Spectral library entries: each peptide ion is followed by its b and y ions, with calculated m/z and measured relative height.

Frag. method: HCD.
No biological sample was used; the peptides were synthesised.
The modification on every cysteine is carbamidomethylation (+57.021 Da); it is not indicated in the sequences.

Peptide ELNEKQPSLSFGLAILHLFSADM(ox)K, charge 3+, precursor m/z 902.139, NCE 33
147.11 38 y1
243.13 20 b2
294.15 100 y2
357.18 24 b3
409.18 11 y3
480.21 13 y4
482.73 29 y8^2
486.22 27 b4
539.27 12 y9^2
567.24 35 y5
614.31 15 b5
631.33 13 y11^2
665.84 27 b12^2
714.31 41 y6
722.38 12 b13^2
742.37 89 b6
827.40 36 y7
839.43 13 b7
939.51 14 b17^2
964.46 53 y8
982.02 34 y18^2
996.05 11 b18^2
1077.54 38 y9
1126.57 46 b10
1174.62 15 y21^2
1190.62 15 y10
1206.13 12 b22^2
1261.66 25 y11
1330.66 11 b12
1431.77 17 y13
1514.78 13 b14

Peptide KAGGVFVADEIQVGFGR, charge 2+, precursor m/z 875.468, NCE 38
175.12 18 y1
200.14 12 b2
232.14 11 y2
257.16 31 b3
314.18 8 b4
379.21 7 y3
413.25 23 b5
423.23 1 b9^2
436.23 30 y4
535.30 21 y5
560.32 18 b6
659.39 11 b7
663.36 20 y6
730.42 1 b8
776.44 39 y7
845.45 5 b9
905.48 80 y8
974.49 5 b10
1020.51 42 y9
1087.58 4 b11
1091.55 100 y10
1190.62 60 y11
1337.68 73 y12
1436.75 9 y13
1493.77 9 y14
1550.80 20 y15
1621.83 14 y16

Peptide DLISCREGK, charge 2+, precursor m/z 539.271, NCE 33
147.11 15 y1
204.13 11 y2
229.12 48 b2
325.16 1 y5^2
333.18 1 y3
342.20 6 b3
368.67 12 y6^2
425.22 43 y7^2
429.23 2 b4
481.76 15 y8^2
489.28 4 y4
649.31 15 y5
736.34 100 y6
745.37 2 b6
849.42 41 y7
874.41 4 b7
931.43 3 b8

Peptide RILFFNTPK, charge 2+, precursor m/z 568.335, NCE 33
147.11 20 y1
244.17 100 y2
270.19 3 b2
345.21 10 y3
383.28 8 b3
396.23 2 b6^2
446.76 3 b7^2
530.34 23 b4
606.32 3 y5
677.41 32 b5
753.39 2 y6
791.46 48 b6
866.48 3 y7
892.50 47 b7

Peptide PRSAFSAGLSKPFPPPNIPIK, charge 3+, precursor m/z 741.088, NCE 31
147.11 29 y1
254.16 6 b2
260.20 5 y2
357.25 45 y3
389.74 11 y7^2
412.23 4 b4
438.27 58 y8^2
470.33 4 y4
551.80 8 b11^2
559.30 6 b5
560.33 6 y10^2
600.33 14 b12^2
646.33 7 b6
673.86 23 b13^2
681.43 10 y6
717.37 11 b7
722.39 7 b14^2
774.39 27 b8
778.48 28 y7
875.53 100 y8
887.47 46 b9
933.01 13 b18^2
974.51 41 b10
1022.60 12 y9
1102.60 38 b11
1119.66 48 y10
1346.72 10 b13

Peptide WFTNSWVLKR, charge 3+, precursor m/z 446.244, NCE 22
175.12 3 y1
208.65 1 y3^2
258.19 3 y4^2
303.21 3 y2
334.15 8 b2
351.23 2 y5^2
394.74 4 y6^2
416.30 13 y3
451.76 12 y7^2
502.29 100 y8^2
515.37 11 y4
549.25 1 b4
575.82 86 y9^2
636.28 1 b5
701.45 2 y5
788.48 3 y6
822.36 1 b6
902.52 1 y7
921.43 1 b7
1003.57 1 y8

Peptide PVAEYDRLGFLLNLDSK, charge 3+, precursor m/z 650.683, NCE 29
147.11 4 y1
197.13 20 b2
234.14 18 y2
268.17 5 b3
349.17 3 y3
397.21 3 b4
462.26 2 y4
501.26 1 b9^2
574.79 3 b10^2
576.30 3 y5
631.33 4 b11^2
638.37 5 y11^2
675.30 1 b6
687.87 2 b12^2
689.38 4 y6
695.89 2 y12^2
744.90 2 b13^2
777.42 11 y13^2
801.44 1 b14^2
802.47 2 y7
841.94 15 y14^2
858.95 4 b15^2
877.46 100 y15^2
926.99 24 y16^2
949.54 1 y8
1001.51 1 b9
1006.56 1 y9
1119.64 1 y10
1148.57 1 b10
1261.66 1 b11
1374.74 1 b12

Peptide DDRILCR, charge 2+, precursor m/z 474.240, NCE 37
175.12 100 y1
231.06 5 b2
281.16 2 y4^2
335.15 9 y2
359.21 38 y5^2
387.16 8 b3
416.73 76 y6^2
448.23 24 y3
500.25 5 b4
561.32 21 y4
613.33 8 b5

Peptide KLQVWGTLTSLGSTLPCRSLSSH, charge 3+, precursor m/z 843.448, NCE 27
156.08 100 y1
242.19 8 b2
243.11 9 y2
330.14 6 y3
370.24 7 b3
469.31 14 b4
472.22 12 y8^2
528.77 5 y9^2
622.81 3 y11^2
651.32 6 y12^2
655.39 9 b5
707.86 4 y13^2
751.38 10 y14^2
801.90 9 y15^2
813.46 6 b7
858.44 6 y16^2
926.55 5 b8
937.48 22 y18^2
943.44 45 y8
1030.52 28 y19^2
1056.53 6 y9
1080.05 10 y20^2
1100.10 5 b20^2
1143.62 5 b21^2
1157.57 5 y10
1200.62 6 y22^2
1301.63 9 y12

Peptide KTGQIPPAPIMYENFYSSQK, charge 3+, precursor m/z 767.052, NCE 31
147.11 17 y1
275.17 6 y2
313.19 13 b6^2
361.71 4 b7^2
362.20 20 y3
397.23 7 b8^2
415.23 2 b4
445.76 29 b9^2
449.24 36 y4
502.30 11 b10^2
528.31 43 b5
567.82 4 b11^2
583.26 2 y9^2
612.30 30 y5
625.37 7 b6
753.85 11 y12^2
759.37 19 y6
793.46 100 b8
873.41 34 y7
886.42 21 y15^2
1002.45 30 y8
1134.63 16 b11
1165.52 42 y9
1296.56 32 y10
1409.64 4 y11

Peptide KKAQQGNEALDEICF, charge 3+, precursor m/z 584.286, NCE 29
129.10 8 b2^2
166.09 66 y1
257.20 1 b2
326.12 68 y2
328.23 1 b3
439.20 1 y3
442.73 2 b8^2
456.29 1 b4
478.25 6 b9^2
534.79 10 b10^2
592.31 29 b11^2
641.37 1 b6
656.83 100 b12^2
713.37 63 b13^2
755.42 1 b7
793.39 25 b14^2
884.46 3 b8
955.50 3 b9
1068.58 3 b10
1183.61 1 b11
1312.65 3 b12

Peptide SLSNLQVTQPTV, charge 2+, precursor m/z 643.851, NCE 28
118.09 2 y1
201.12 15 b2
219.13 14 y2
288.16 4 b3
316.19 100 y3
402.20 5 b4
444.25 5 y4
515.28 17 b5
545.29 5 y5
643.34 28 b6
644.36 18 y6
742.41 8 b7
772.42 3 y7
843.46 5 b8
971.52 7 b9

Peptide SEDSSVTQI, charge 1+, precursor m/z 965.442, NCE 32
217.08 70 b2
260.16 28 y2
332.11 100 b3
361.21 33 y3
419.14 38 b4
506.17 27 b5
605.24 10 b6
706.29 16 b7